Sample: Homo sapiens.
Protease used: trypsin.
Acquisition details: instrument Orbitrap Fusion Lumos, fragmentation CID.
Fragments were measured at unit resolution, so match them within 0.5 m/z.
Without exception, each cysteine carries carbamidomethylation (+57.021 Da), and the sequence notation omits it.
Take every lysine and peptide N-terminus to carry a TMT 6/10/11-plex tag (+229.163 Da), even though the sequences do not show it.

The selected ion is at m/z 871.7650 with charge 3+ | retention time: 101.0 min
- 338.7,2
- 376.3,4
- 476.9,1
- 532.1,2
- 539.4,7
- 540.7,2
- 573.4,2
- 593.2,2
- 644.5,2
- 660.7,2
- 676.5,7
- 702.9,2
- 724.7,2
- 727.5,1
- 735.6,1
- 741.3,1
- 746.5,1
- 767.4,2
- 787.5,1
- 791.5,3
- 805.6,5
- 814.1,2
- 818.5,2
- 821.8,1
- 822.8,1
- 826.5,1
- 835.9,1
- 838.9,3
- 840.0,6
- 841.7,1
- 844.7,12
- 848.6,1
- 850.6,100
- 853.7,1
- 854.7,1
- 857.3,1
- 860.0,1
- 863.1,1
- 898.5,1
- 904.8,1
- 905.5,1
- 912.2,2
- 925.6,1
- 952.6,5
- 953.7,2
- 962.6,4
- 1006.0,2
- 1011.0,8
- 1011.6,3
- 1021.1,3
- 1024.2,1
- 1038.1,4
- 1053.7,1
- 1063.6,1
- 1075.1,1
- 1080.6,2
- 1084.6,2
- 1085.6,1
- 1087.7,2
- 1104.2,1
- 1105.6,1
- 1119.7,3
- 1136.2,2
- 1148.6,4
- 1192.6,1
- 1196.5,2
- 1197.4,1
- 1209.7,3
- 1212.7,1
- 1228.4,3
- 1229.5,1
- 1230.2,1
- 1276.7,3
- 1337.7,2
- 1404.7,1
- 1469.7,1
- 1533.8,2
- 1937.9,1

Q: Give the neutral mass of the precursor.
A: 2612.273 Da [(m/z − 1.00728) × 3].

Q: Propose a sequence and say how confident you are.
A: LTEAM[+15.9949]GGGWQQEQFEHYK
ID confidence: 99%

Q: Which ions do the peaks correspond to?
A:
m/z 539.4: y2+
m/z 676.5: y3+
m/z 805.6: y4+
m/z 952.6: y5+
m/z 1038.1: b16++
m/z 962.6: b8+
m/z 376.3: y1+
m/z 1148.6: b9+
m/z 1276.7: b10+
m/z 1021.1: y15++
m/z 1119.7: b17++
m/z 1209.7: y7+
m/z 791.5: b5+
m/z 1136.2: y17++
m/z 1533.8: b12+
m/z 644.5: b4+
m/z 953.7: y5+ M+1
m/z 1080.6: y6+
m/z 573.4: b3+
m/z 1404.7: b11+

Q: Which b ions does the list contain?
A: b3, b4, b5, b8, b9, b10, b11, b12, b16 and b17.

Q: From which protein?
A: Switch-associated protein 70 (SWAP70, Q9UH65), residues 146 to 163.